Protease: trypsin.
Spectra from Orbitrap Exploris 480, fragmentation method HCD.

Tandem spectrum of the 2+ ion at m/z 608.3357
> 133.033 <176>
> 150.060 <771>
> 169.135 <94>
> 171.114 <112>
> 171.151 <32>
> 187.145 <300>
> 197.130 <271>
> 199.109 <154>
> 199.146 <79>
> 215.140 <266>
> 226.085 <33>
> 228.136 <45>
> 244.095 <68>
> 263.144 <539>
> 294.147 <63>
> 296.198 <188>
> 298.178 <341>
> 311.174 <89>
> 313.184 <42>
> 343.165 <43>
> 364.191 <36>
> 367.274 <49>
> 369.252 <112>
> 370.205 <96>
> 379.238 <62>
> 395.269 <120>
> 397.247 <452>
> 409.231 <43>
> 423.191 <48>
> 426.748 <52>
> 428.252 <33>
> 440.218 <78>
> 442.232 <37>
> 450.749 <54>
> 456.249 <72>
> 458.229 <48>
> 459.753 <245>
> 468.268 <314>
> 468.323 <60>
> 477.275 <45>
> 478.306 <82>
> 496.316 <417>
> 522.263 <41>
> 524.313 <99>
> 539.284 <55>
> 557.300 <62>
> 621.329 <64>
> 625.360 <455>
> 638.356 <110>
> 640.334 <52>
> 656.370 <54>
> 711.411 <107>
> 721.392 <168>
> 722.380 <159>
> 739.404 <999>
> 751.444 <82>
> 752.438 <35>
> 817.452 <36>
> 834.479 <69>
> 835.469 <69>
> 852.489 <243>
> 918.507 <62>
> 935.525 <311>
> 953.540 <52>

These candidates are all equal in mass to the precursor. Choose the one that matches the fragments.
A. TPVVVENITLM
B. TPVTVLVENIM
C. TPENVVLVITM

(A)
The b and y ions that match come to 13 for A, 7 for B and 5 for C.

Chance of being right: 0.99
Fragment annotation: 150.060 [y1], 169.135 [internal PV-CO], 171.114 [a2], 171.151 [internal VV-CO], 187.145 [internal IT-CO], 197.130 [internal PV], 199.109 [b2], 199.146 [internal VV], 215.140 [internal IT], 226.085 [internal EN-H2O], 228.136 [internal NI], 244.095 [internal EN], 263.144 [y2], 296.198 [internal PVV], 298.178 [b3], 343.165 [internal VEN], 364.191 [y3], 369.252 [a4], 379.238 [b4-H2O], 395.269 [internal PVVV], 397.247 [b4], 442.232 [internal VVEN], 456.249 [internal VENI], 458.229 [internal ENIT], 468.323 [a5], 477.275 [y4], 478.306 [b5-H2O], 496.316 [b5], 524.313 [internal PVVVE], 625.360 [b6], 638.356 [internal PVVVEN], 711.411 [a7], 721.392 [b7-H2O], 722.380 [b7-NH3], 739.404 [b7], 834.479 [b8-H2O], 835.469 [b8-NH3], 852.489 [b8], 918.507 [y8], 935.525 [b9-H2O], 953.540 [b9]